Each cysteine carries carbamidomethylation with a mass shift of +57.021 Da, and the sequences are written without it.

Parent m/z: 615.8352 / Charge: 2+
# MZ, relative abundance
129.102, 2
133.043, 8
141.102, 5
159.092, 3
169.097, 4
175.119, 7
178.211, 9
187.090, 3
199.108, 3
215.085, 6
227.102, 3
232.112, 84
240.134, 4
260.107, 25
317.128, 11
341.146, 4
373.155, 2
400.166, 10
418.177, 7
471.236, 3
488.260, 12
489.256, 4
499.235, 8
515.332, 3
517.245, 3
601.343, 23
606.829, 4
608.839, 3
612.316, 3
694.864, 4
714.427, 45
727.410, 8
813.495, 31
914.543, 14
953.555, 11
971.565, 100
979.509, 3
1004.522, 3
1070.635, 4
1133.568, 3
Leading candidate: CVGTVILNQAR, 0.99
Modified residues: only the fixed ones
Theoretical neutral mass: 1229.6550 Da
Explained intensity: 84%
Order not shown by the fragments: N8-A10
Fragment ions: 175.119 -> y1 | 488.260 -> y4 | 601.343 -> y5 | 714.427 -> y6 | 813.495 -> y7 | 914.543 -> y8 | 971.565 -> y9 | 1070.635 -> y10 | 260.107 -> b2 | 317.128 -> b3 | 418.177 -> b4 | 517.245 -> b5 | 471.236 -> y4-NH3 | 953.555 -> y9-H2O | 400.166 -> b4-H2O | 499.235 -> b5-H2O | 612.316 -> b6-H2O | 133.043 -> a1 | 232.112 -> a2 | 606.829 -> precursor-H2O(2+)

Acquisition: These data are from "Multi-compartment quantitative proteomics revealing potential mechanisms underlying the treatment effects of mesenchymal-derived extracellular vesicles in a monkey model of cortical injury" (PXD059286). The sample material stems from Macaca mulatta. Aged female rhesus monkeys received a cortical injury to the hand area of primary motor cortex and were given intravenous vehicle (PBS) or mesenchymal stromal cell-derived extracellular vesicles; brain tissue, CSF and plasma proteomes were profiled over time. These runs are depleted plasma collected 14 days after injury, before the second infusion, from six monkeys. The sample: material: depleted plasma; health: cortical injury of primary motor cortex; time: 14 days after injury (before second infusion). Peptides were generated by digestion with trypsin. Instrument: Orbitrap Fusion Lumos, HCD.